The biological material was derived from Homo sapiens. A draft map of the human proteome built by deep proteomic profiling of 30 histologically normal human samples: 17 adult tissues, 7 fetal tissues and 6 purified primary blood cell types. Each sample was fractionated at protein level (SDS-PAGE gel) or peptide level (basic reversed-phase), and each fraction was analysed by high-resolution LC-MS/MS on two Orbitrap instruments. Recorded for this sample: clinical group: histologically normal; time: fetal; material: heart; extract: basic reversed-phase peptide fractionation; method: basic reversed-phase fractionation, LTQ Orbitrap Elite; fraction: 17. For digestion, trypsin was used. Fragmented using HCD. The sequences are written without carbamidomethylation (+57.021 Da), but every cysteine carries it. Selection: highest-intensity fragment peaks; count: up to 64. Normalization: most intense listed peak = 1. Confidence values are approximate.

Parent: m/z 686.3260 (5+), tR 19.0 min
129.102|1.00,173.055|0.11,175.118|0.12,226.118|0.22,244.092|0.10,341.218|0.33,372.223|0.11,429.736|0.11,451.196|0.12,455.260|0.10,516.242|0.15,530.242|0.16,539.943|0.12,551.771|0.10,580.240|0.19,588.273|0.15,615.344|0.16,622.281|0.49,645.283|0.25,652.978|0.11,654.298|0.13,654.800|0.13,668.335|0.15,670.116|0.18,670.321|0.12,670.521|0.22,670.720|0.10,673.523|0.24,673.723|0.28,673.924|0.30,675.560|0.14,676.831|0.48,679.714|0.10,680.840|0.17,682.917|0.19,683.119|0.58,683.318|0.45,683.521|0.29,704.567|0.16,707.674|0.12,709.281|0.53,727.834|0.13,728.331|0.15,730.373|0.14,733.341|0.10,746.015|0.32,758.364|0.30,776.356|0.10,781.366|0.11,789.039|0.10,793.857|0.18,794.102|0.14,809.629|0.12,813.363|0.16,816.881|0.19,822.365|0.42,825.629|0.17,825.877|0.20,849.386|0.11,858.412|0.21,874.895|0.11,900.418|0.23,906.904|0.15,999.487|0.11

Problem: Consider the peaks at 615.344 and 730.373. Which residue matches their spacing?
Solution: The distance between the peaks is 115.029, which fits the residue mass of aspartate (D), 115.027.

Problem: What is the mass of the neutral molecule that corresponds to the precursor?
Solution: 3426.594 Da [(m/z − 1.00728) × 5].

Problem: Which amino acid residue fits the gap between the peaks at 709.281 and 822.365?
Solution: The step is 113.084; leucine or isoleucine (L/I) has residue mass 113.084 and matches it.

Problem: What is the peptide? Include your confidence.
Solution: KKDKDDKEDEKEKDAGNFDQNKLEEEM(+15.99)R (confidence 0.99)

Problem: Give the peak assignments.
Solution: 129.102 = b2^2; 683.119 = precursor-NH3^5+i; 709.281 = y5; 683.318 = precursor-NH3^5+2i; 822.365 = y6; 746.015 = b19^3; 673.924 = precursor-CH4SO^5+2i; 758.364 = y6-CH4SO; 683.521 = precursor-NH3^5+3i; 673.723 = precursor-CH4SO^5+i; 645.283 = y5-CH4SO; 673.523 = precursor-CH4SO^5; 580.240 = y4; 682.917 = precursor-NH3^5; 615.344 = b5; 813.363 = y13^2; 728.331 = y11^2+i; 588.273 = y9-NH3^2; 516.242 = y4-CH4SO; 730.373 = b6; 727.834 = y11^2; 654.800 = y10^2+i; 654.298 = y10^2; 451.196 = y3; 175.118 = y1; 707.674 = b18^3; 429.736 = b7^2; 372.223 = b3; 781.366 = y13-CH4SO^2; 551.771 = b9^2; 244.092 = internal DAG

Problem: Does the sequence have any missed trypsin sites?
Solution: Number missed: 7, directly after K1, K2, K4, K7, K11, K13 and K22.

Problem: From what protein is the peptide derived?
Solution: Probable ATP-dependent RNA helicase DDX46 (DDX46, Q7L014), residues 134 to 161.

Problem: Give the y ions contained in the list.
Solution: y1, y3, y4, y5, y6, y10, y11 and y13.

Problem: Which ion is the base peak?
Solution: The peak at m/z 129.102 is assigned to b2^2, which represents the first 2 residues (KK), charge 2+.